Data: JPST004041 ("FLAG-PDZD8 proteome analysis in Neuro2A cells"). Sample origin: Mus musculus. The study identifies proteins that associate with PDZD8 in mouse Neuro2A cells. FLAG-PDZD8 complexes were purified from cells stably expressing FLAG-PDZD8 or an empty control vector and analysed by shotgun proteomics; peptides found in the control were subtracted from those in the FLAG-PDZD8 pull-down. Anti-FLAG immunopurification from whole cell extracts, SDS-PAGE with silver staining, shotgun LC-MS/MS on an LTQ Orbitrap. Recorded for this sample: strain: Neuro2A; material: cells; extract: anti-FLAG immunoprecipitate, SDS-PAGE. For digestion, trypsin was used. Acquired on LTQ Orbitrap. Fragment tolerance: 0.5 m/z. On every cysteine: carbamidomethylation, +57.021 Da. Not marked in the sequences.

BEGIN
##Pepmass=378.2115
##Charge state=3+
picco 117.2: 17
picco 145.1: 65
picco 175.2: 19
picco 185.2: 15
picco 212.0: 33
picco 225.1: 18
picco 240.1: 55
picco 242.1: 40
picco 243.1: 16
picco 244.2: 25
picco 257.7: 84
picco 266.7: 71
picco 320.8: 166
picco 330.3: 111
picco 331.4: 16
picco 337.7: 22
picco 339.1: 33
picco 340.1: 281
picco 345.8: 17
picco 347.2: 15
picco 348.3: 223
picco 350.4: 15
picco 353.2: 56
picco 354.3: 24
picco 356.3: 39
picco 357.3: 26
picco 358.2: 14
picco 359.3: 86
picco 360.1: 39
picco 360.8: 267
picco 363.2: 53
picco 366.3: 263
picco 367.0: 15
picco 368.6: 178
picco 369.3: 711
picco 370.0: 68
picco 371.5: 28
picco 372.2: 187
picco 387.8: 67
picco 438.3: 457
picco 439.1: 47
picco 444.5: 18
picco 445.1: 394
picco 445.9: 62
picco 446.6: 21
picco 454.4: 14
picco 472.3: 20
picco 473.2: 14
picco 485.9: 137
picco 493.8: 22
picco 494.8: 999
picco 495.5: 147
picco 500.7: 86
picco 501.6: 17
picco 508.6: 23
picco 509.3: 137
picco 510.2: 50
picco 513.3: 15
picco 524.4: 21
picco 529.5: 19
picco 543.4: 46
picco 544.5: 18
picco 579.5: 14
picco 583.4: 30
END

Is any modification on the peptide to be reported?
No, none to report.

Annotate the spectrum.
387.8,y6 2+
438.3,y7 2+ +T
494.8,y8 2+ +L
330.3,y8 3+
145.1,b2 +GS
359.3,b4 +LT
472.3,b5 +L

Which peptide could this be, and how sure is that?
GSLTLEEKQK
Confidence in the match: almost certain